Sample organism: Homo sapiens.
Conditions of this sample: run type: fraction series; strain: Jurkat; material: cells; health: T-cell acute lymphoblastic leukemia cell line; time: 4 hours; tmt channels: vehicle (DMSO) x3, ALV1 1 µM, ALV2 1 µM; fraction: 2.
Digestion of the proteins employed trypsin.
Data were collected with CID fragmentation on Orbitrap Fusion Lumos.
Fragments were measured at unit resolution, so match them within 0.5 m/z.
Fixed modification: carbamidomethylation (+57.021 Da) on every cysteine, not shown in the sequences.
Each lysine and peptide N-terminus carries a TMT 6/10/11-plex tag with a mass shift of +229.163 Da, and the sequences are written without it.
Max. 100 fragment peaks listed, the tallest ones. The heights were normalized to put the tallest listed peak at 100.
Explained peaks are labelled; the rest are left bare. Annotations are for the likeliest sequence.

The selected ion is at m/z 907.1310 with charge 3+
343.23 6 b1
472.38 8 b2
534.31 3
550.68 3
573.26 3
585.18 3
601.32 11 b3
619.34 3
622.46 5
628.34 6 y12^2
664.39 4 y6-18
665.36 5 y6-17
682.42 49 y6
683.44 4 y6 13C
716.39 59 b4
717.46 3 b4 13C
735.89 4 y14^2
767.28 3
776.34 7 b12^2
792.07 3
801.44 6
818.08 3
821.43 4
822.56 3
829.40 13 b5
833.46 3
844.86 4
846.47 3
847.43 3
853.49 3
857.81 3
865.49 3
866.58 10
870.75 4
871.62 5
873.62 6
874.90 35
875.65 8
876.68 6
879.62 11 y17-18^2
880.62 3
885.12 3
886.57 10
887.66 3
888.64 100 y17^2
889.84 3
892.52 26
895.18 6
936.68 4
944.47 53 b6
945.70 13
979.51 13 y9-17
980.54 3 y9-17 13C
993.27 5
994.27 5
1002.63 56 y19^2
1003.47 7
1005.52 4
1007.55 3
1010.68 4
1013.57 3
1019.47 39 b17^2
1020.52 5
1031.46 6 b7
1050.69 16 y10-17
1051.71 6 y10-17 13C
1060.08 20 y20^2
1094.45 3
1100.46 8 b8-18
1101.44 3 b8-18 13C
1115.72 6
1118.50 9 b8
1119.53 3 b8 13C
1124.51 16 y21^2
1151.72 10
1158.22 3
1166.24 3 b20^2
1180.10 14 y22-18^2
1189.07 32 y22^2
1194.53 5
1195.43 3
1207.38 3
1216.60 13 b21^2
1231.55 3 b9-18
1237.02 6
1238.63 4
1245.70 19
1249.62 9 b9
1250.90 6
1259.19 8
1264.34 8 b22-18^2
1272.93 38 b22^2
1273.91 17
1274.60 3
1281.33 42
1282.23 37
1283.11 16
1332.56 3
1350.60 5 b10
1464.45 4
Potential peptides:
1) LEEDIS(fo)SSMTNSTAASRPPVTLR (85%)
Mods: formylation on S6
Molecular formula: C110[13C]4H192N31[15N]O42S
Explained intensity: 60%
Taxon: Homo sapiens
Precursor neutral mass: 2718.371 Da